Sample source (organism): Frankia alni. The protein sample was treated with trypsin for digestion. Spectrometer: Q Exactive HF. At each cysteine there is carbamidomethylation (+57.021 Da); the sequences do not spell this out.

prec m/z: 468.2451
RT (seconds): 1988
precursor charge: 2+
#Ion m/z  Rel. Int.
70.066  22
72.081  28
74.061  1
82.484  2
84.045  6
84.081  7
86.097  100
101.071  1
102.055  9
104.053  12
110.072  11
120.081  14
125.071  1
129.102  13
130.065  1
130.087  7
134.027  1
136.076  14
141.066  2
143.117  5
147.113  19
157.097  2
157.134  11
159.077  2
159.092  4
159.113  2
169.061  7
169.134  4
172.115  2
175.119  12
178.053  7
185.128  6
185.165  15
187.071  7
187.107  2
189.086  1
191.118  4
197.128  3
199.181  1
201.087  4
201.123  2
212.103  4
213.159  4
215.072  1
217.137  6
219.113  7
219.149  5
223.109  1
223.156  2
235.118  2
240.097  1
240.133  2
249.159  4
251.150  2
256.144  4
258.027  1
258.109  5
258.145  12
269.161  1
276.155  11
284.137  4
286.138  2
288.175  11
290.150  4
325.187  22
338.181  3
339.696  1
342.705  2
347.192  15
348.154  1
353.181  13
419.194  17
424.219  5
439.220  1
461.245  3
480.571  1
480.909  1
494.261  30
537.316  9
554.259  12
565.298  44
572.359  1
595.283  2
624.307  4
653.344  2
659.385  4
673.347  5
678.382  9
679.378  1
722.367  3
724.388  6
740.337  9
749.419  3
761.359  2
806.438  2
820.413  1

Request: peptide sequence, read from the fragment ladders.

Neutral precursor mass: 934.476 Da, from m/z 468.2451 at charge 2+.

y-ion ladder, read starting at the C-terminus, from H2O plus a proton (19.018):
y1 147.113: +128.095 = K
y2 276.155: +129.042 = E
y3 347.192: +71.037 = A
y4 494.261: +147.069 = F
y5 565.298: +71.037 = A
y6 678.382: +113.084 = L/I
y7 749.419: +71.037 = A
y8 806.438: +57.019 = G
Beyond the last y ion, up to the whole peptide (MH+): 129.04 = E

Reading the b ions from the N-terminus, with a proton (1.007) as the start:
b 187.071: +186.064 = perhaps W, or A + D, or E + G (order unknown)
b 258.109: +71.038 = A

Match: EGALAFAEK, calculated mass 934.476 Da. The ladders do not distinguish L from I.

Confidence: 0.99
Annotation: 84.045 immonium E-H2O | 84.081 immonium K-NH3 | 86.097 immonium L/I | 102.055 a1 | 120.081 immonium F | 129.102 y1-H2O | 130.087 y1-NH3 | 147.113 y1 | 157.134 int. AL-CO | 159.077 a2 | 169.061 b2-H2O | 185.128 int. AL | 187.071 b2 | 191.118 int. AF-CO | 201.087 int. AE | 219.113 int. AF | 240.097 b3-H2O | 258.109 b3 | 258.145 y2-H2O | 276.155 y2 | 290.150 int. AFA | 339.696 y6^2 | 347.192 y3 | 348.154 int. FAE | 353.181 b4-H2O | 419.194 int. AFAE | 424.219 b5-H2O | 494.261 y4 | 565.298 y5 | 678.382 y6 | 749.419 y7 | 806.438 y8